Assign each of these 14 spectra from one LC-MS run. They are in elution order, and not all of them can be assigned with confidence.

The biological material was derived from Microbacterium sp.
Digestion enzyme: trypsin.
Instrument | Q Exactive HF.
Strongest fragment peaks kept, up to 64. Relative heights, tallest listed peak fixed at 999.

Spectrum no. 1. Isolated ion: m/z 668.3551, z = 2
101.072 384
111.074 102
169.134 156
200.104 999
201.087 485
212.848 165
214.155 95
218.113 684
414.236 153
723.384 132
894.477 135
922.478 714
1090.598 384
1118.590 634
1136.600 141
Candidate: AGAPATREPAPVQA [about even]
Matched peaks:
101.072 384 a2
111.074 102 unassigned
169.134 156 unassigned
200.104 999 b3
201.087 485 y2-NH3
212.848 165 unassigned
214.155 95 unassigned
218.113 684 y2
414.236 153 y4
723.384 132 unassigned
894.477 135 a10
922.478 714 b10
1090.598 384 a12
1118.590 634 b12
1136.600 141 y11

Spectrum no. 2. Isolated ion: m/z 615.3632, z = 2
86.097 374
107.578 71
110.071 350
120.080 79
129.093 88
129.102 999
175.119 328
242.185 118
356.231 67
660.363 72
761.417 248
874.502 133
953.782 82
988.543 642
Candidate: LKNLTSDLIGR [almost certain]
Modified residues: none
Theoretical neutral mass: 1228.7139 Da
Precursor error: -1.7 ppm
Bonds covered: 5 of 10
Matched peaks:
86.097 374 immonium L/I
107.578 71 unassigned
110.071 350 unassigned
120.080 79 unassigned
129.093 88 unassigned
129.102 999 unassigned
175.119 328 y1
242.185 118 b2
356.231 67 b3
660.363 72 y6
761.417 248 y7
874.502 133 y8
953.782 82 unassigned
988.543 642 y9

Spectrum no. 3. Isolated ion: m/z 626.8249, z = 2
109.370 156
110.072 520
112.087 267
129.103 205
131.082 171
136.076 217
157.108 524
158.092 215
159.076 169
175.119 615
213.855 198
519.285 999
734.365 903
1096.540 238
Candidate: RYWIDVSGTR [highly likely]
Modified residues: none
Theoretical neutral mass: 1251.6360 Da
Precursor error: -0.6 ppm
Bonds covered: 3 of 9
Matched peaks:
109.370 156 unassigned
110.072 520 unassigned
112.087 267 immonium R-NH3
129.103 205 unassigned
131.082 171 internal-GT-CO
136.076 217 immonium Y
157.108 524 y1-H2O
158.092 215 y1-NH3
159.076 169 internal-GT
175.119 615 y1
213.855 198 unassigned
519.285 999 y5
734.365 903 b5
1096.540 238 y9

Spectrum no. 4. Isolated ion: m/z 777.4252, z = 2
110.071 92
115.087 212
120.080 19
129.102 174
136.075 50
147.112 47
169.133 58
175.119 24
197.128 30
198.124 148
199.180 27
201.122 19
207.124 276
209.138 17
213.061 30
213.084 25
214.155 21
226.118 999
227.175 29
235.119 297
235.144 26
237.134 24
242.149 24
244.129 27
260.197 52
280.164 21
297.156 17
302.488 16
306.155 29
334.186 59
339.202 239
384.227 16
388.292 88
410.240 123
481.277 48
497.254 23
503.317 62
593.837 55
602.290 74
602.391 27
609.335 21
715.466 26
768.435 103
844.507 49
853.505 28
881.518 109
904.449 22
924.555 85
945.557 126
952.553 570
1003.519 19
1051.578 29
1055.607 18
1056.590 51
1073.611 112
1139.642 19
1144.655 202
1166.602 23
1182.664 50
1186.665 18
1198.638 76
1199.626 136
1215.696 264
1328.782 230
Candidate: NLRDVAVLAPHVYS [highly likely]
Modified residues: none
Theoretical neutral mass: 1552.8362 Da
Precursor error: -0.2 ppm
Bonds covered: 4 of 13
Matched peaks:
110.071 92 immonium H
115.087 212 unassigned
120.080 19 unassigned
129.102 174 unassigned
136.075 50 immonium Y
147.112 47 unassigned
169.133 58 unassigned
175.119 24 unassigned
197.128 30 unassigned
198.124 148 unassigned
199.180 27 unassigned
201.122 19 unassigned
207.124 276 unassigned
209.138 17 unassigned
213.061 30 unassigned
213.084 25 unassigned
214.155 21 unassigned
226.118 999 unassigned
227.175 29 unassigned
235.119 297 unassigned
235.144 26 unassigned
237.134 24 unassigned
242.149 24 unassigned
244.129 27 unassigned
260.197 52 unassigned
280.164 21 unassigned
297.156 17 unassigned
302.488 16 unassigned
306.155 29 unassigned
334.186 59 unassigned
339.202 239 unassigned
384.227 16 unassigned
388.292 88 unassigned
410.240 123 unassigned
481.277 48 unassigned
497.254 23 unassigned
503.317 62 unassigned
593.837 55 b11++
602.290 74 y5
602.391 27 unassigned
609.335 21 unassigned
715.466 26 unassigned
768.435 103 b7
844.507 49 unassigned
853.505 28 unassigned
881.518 109 b8
904.449 22 unassigned
924.555 85 a9
945.557 126 unassigned
952.553 570 b9
1003.519 19 unassigned
1051.578 29 unassigned
1055.607 18 unassigned
1056.590 51 unassigned
1073.611 112 unassigned
1139.642 19 unassigned
1144.655 202 unassigned
1166.602 23 unassigned
1182.664 50 unassigned
1186.665 18 b11
1198.638 76 unassigned
1199.626 136 unassigned
1215.696 264 unassigned
1328.782 230 unassigned

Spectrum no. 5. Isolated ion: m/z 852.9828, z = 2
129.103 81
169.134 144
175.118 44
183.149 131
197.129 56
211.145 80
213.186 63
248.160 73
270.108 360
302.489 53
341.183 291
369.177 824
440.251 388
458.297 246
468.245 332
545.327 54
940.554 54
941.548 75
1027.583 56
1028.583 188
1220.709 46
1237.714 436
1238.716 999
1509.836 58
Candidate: VPGDVPLSGPVAASPLTK [highly likely]
Modified residues: none
Theoretical neutral mass: 1703.9458 Da
Precursor error: +3.1 ppm
Bonds covered: 8 of 17
Matched peaks:
129.103 81 y1-H2O
169.134 144 a2
175.118 44 unassigned
183.149 131 internal-PL-CO
197.129 56 b2
211.145 80 internal-PL
213.186 63 unassigned
248.160 73 y2
270.108 360 internal-PGD
302.489 53 unassigned
341.183 291 a4
369.177 824 b4
440.251 388 a5
458.297 246 y4
468.245 332 b5
545.327 54 y5
940.554 54 y10
941.548 75 unassigned
1027.583 56 y11
1028.583 188 unassigned
1220.709 46 unassigned
1237.714 436 y13
1238.716 999 unassigned
1509.836 58 unassigned

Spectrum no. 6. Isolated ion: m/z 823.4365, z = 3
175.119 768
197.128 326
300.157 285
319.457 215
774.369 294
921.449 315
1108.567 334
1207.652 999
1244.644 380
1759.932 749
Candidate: [-17.0265]-QLGSLNREQVVPVIQDTYNRR [less likely]; or [-17.0265]-QLGSINREQVVPVIQDTYNRR [less likely]; or [-17.0265]-QLGSLNREQVVPVLQDTYNRR [less likely]
Matched peaks (best match):
175.119 768 y1
197.128 326 a2
300.157 285 unassigned
319.457 215 unassigned
774.369 294 unassigned
921.449 315 unassigned
1108.567 334 b10
1207.652 999 b11
1244.644 380 y10-NH3
1759.932 749 b16

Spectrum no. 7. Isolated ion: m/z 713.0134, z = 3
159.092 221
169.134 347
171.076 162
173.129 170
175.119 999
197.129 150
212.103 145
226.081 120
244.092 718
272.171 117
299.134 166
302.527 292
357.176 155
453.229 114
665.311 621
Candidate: DQLLAHGTELAWHPDFMR [highly likely]
Modified residues: none
Theoretical neutral mass: 2136.0211 Da
Precursor error: -1.3 ppm
Bonds covered: 5 of 17
Matched peaks:
159.092 221 immonium W
169.134 347 unassigned
171.076 162 unassigned
173.129 170 unassigned
175.119 999 y1
197.129 150 unassigned
212.103 145 unassigned
226.081 120 b2-H2O
244.092 718 b2
272.171 117 unassigned
299.134 166 unassigned
302.527 292 unassigned
357.176 155 b3
453.229 114 y3
665.311 621 y5

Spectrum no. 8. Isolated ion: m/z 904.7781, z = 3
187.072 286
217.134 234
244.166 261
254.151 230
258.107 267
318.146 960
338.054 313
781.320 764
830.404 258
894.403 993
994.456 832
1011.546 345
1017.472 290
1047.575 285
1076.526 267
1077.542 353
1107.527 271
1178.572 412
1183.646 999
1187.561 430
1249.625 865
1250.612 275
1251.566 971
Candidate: ADGIAGHSVGEIAALVGSNVIDADTGM[+15.9949]R [highly likely]
Modified residues: oxidation on M27
Theoretical neutral mass: 2711.3185 Da
Precursor error: -2.2 ppm
Bonds covered: 8 of 27
Matched peaks:
187.072 286 b2
217.134 234 unassigned
244.166 261 unassigned
254.151 230 unassigned
258.107 267 unassigned
318.146 960 unassigned
338.054 313 unassigned
781.320 764 y7
830.404 258 y8-CH4SO
894.403 993 y8
994.456 832 b11
1011.546 345 unassigned
1017.472 290 unassigned
1047.575 285 unassigned
1076.526 267 unassigned
1077.542 353 unassigned
1107.527 271 b12
1178.572 412 b13
1183.646 999 unassigned
1187.561 430 b26-NH3++
1249.625 865 b14
1250.612 275 unassigned
1251.566 971 y12

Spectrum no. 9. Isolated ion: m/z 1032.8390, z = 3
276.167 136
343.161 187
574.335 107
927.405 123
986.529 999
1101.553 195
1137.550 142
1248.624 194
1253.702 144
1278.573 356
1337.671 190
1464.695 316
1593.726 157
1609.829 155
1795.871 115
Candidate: AKGFDTFC[+57.0215]PLGPVIETDFDPAQATIETR [highly likely]
Modified residues: carbamidomethylation on C8
Theoretical neutral mass: 3095.4910 Da
Precursor error: +1.3 ppm
Bonds covered: 7 of 27
Matched peaks:
276.167 136 y2
343.161 187 unassigned
574.335 107 unassigned
927.405 123 b8
986.529 999 y9
1101.553 195 y10
1137.550 142 b10
1248.624 194 y11
1253.702 144 unassigned
1278.573 356 unassigned
1337.671 190 unassigned
1464.695 316 y13
1593.726 157 unassigned
1609.829 155 unassigned
1795.871 115 unassigned

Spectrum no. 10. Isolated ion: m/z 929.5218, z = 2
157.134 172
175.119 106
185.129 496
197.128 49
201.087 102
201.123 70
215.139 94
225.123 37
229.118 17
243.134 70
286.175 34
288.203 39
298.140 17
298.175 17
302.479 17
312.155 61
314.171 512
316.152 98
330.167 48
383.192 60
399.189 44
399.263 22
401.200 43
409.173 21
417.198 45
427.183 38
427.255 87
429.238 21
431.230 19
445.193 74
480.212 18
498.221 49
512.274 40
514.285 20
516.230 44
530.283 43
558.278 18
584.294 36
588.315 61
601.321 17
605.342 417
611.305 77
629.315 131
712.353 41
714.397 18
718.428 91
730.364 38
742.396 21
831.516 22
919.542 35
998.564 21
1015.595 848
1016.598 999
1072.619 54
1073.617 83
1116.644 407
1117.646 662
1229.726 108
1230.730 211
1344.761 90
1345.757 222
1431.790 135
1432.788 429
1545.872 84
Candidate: LAELSDITPSLLPGYLR [almost certain]
Modified residues: none
Theoretical neutral mass: 1857.0248 Da
Precursor error: +2.3 ppm
Bonds covered: 12 of 16
Matched peaks:
157.134 172 a2
175.119 106 y1
185.129 496 b2
197.128 49 internal-IT-H2O
201.087 102 internal-AE
201.123 70 internal-LS
215.139 94 internal-IT
225.123 37 internal-EL-H2O
229.118 17 internal-DI
243.134 70 internal-EL
286.175 34 a3
288.203 39 y2
298.140 17 internal-LSD-H2O
298.175 17 internal-PSL
302.479 17 unassigned
312.155 61 internal-ELS-H2O
314.171 512 b3
316.152 98 internal-LSD
330.167 48 internal-ELS
383.192 60 unassigned
399.189 44 unassigned
399.263 22 a4
401.200 43 internal-AELS
409.173 21 unassigned
417.198 45 internal-SDIT
427.183 38 unassigned
427.255 87 b4
429.238 21 internal-LSDI
431.230 19 internal-LPGY
445.193 74 internal-ELSD
480.212 18 unassigned
498.221 49 unassigned
512.274 40 unassigned
514.285 20 b5
516.230 44 unassigned
530.283 43 unassigned
558.278 18 unassigned
584.294 36 unassigned
588.315 61 y5-NH3
601.321 17 a6
605.342 417 y5
611.305 77 b6-H2O
629.315 131 b6
712.353 41 unassigned
714.397 18 unassigned
718.428 91 y6
730.364 38 unassigned
742.396 21 b7
831.516 22 y7
919.542 35 unassigned
998.564 21 y9-NH3
1015.595 848 y9
1016.598 999 y9 isotope
1072.619 54 unassigned
1073.617 83 unassigned
1116.644 407 y10
1117.646 662 unassigned
1229.726 108 y11
1230.730 211 unassigned
1344.761 90 y12
1345.757 222 unassigned
1431.790 135 y13
1432.788 429 unassigned
1545.872 84 unassigned

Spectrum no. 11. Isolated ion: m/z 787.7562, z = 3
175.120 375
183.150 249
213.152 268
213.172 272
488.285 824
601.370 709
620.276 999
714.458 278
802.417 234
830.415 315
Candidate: ERGYNPIM[+15.9949]IDLSELLLGGGGIK [about even]
Matched peaks:
175.120 375 unassigned
183.150 249 unassigned
213.152 268 unassigned
213.172 272 unassigned
488.285 824 y6
601.370 709 y7
620.276 999 b5
714.458 278 y8
802.417 234 unassigned
830.415 315 b7

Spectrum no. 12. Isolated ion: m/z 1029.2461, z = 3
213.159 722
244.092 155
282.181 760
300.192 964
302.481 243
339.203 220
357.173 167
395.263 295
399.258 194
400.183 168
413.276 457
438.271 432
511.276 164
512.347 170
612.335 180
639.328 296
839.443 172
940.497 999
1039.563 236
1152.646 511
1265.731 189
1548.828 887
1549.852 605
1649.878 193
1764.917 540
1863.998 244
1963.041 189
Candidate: VISLVGVQDIVVVDTPDALLVTTVQHAQR [almost certain]
Modified residues: none
Theoretical neutral mass: 3084.7183 Da
Precursor error: -0.6 ppm
Bonds covered: 16 of 28
Matched peaks:
213.159 722 b2
244.092 155 internal-QD
282.181 760 b3-H2O
300.192 964 b3
302.481 243 unassigned
339.203 220 unassigned
357.173 167 unassigned
395.263 295 b4-H2O
399.258 194 unassigned
400.183 168 internal-GVQD
413.276 457 b4
438.271 432 unassigned
511.276 164 y4
512.347 170 b5
612.335 180 unassigned
639.328 296 y5
839.443 172 y7
940.497 999 y8
1039.563 236 y9
1152.646 511 y10
1265.731 189 y11
1548.828 887 y14
1549.852 605 unassigned
1649.878 193 y15
1764.917 540 y16
1863.998 244 y17
1963.041 189 y18

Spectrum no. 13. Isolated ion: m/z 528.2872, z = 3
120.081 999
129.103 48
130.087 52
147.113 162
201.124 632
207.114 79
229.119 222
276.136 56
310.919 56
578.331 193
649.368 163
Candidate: DLLSTGLSFAGFQVK [highly likely]
Modified residues: none
Theoretical neutral mass: 1581.8403 Da
Precursor error: -0.3 ppm
Bonds covered: 4 of 14
Matched peaks:
120.081 999 immonium F
129.103 48 y1-H2O
130.087 52 y1-NH3
147.113 162 y1
201.124 632 a2
207.114 79 unassigned
229.119 222 b2
276.136 56 internal-FQ
310.919 56 unassigned
578.331 193 y5
649.368 163 y6

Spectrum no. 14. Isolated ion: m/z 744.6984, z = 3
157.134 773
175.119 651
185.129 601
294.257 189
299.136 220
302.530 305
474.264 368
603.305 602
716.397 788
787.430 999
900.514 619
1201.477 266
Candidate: ESGAEDSELETALLAIEAVER [highly likely]
Modified residues: none
Theoretical neutral mass: 2231.0805 Da
Precursor error: -3.2 ppm
Bonds covered: 6 of 20
Matched peaks:
157.134 773 internal-AL-CO
175.119 651 y1
185.129 601 internal-AL
294.257 189 unassigned
299.136 220 unassigned
302.530 305 unassigned
474.264 368 y4
603.305 602 y5
716.397 788 y6
787.430 999 y7
900.514 619 y8
1201.477 266 b12-H2O